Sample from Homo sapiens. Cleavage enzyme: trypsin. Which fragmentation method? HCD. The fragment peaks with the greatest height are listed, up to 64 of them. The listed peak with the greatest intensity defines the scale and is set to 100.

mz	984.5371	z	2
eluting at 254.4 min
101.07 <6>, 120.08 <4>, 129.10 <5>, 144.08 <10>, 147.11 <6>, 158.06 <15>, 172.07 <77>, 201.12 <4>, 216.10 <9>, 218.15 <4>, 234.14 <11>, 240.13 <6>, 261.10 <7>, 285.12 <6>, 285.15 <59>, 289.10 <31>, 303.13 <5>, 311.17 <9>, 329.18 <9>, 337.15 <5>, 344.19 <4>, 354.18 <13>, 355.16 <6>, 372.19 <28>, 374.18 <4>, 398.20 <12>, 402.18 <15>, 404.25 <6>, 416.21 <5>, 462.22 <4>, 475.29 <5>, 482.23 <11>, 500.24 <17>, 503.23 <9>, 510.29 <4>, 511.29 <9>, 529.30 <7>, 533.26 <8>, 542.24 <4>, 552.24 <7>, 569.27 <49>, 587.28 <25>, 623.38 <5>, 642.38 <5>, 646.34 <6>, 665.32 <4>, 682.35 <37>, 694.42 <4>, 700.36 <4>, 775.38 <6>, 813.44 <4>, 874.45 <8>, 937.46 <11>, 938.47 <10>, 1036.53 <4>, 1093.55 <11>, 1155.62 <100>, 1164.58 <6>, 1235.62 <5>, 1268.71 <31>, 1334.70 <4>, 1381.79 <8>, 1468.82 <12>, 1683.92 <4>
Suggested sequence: [+43.0058]-QLSQSLLPAIVELAEDAK
Posterior probability: 99%
Theoretical neutral mass: 1967.0575 Da | Error: +1.1 ppm | Residues whose order the peaks leave open: P8-I10, E15-D16
Fragment assignments: 101.07 = immonium Q; 129.10 = y1-H2O+; 144.08 = a1+; 147.11 = y1+; 172.07 = b1+; 201.12 = y2-NH3+; 216.10 = int. SQ; 218.15 = y2+; 285.12 = int. SQS-H2O; 285.15 = b2+; 303.13 = int. SQS; 311.17 = int. LSQ-H2O; 329.18 = int. LSQ; 344.19 = a3+; 354.18 = b3-H2O+; 355.16 = b3-NH3+; 372.19 = b3+; 416.21 = int. LSQS; 462.22 = y4+; 482.23 = b4-H2O+; 500.24 = b4+; 510.29 = int. PAIVE; 533.26 = y5+; 569.27 = b5-H2O+; 587.28 = b5+; 623.38 = int. PAIVEL; 646.34 = y6+; 682.35 = b6-H2O+; 700.36 = b6+; 775.38 = y7+; 813.44 = b7+; 874.45 = y8+; 1155.62 = y11+; 1268.71 = y12+; 1381.79 = y13+; 1468.82 = y14+; 1683.92 = y16+